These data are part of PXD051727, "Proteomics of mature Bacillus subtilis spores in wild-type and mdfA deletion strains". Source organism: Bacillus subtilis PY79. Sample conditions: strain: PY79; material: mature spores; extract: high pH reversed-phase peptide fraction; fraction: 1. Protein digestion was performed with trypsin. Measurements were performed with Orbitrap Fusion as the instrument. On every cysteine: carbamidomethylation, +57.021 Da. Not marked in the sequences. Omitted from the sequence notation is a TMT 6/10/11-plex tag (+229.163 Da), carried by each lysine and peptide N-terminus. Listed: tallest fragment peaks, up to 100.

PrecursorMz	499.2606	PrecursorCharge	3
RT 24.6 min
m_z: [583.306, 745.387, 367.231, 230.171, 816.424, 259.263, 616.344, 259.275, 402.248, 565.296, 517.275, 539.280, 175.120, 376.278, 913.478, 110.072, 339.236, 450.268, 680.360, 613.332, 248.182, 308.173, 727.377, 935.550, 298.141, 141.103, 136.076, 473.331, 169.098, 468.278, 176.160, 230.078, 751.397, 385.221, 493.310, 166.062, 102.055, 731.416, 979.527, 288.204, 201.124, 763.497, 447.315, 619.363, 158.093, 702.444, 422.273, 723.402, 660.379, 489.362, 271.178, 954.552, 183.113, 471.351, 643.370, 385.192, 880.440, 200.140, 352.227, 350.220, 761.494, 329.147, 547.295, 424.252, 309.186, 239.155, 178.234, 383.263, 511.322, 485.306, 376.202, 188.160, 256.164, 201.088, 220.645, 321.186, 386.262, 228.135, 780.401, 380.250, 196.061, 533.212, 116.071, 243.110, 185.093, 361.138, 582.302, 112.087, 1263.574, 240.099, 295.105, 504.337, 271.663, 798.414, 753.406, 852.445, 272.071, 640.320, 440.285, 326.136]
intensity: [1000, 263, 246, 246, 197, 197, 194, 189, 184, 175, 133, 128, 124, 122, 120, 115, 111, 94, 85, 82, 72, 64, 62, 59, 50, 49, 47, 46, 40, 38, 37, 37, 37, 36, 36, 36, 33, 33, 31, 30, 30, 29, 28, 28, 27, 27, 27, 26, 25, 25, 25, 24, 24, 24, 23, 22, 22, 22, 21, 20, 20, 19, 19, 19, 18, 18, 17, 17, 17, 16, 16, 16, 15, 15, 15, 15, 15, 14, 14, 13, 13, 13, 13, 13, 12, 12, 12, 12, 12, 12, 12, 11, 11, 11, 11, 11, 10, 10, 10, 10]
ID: HTDPAEVDNIR
Match confidence: 0.99
Molecular formula: C60[13C]4H103N18[15N]O22
Share of listed intensity explained: 66%
Cleavages seen: 10 of 10
Residues the ladder does not order: none
Peak assignments: 175.12 -> y1 | 288.20 -> y2 | 402.25 -> y3 | 517.28 -> y4 | 616.34 -> y5 | 745.39 -> y6 | 816.42 -> y7 | 913.48 -> y8 | 367.23 -> b1 | 468.28 -> b2 | 583.31 -> b3 | 680.36 -> b4 | 751.40 -> b5 | 376.20 -> b5^2 | 880.44 -> b6 | 158.09 -> y1-NH3 | 271.18 -> y2-NH3 | 385.22 -> y3-NH3 | 727.38 -> y6-H2O | 798.41 -> y7-H2O | 450.27 -> b2-H2O | 565.30 -> b3-H2O | 339.24 -> a1 | 440.29 -> a2 | 723.40 -> a5 | 852.45 -> a6 | 141.10 -> PA-CO internal | 169.10 -> PA internal | 200.14 -> NI-CO internal | 201.09 -> AE internal | 228.14 -> NI internal | 230.08 -> DN internal | 298.14 -> PAE internal | 329.15 -> VDN internal | 102.06 -> Imm-E | 110.07 -> Imm-H | 112.09 -> Imm-R-NH3 | 230.17 -> intact tag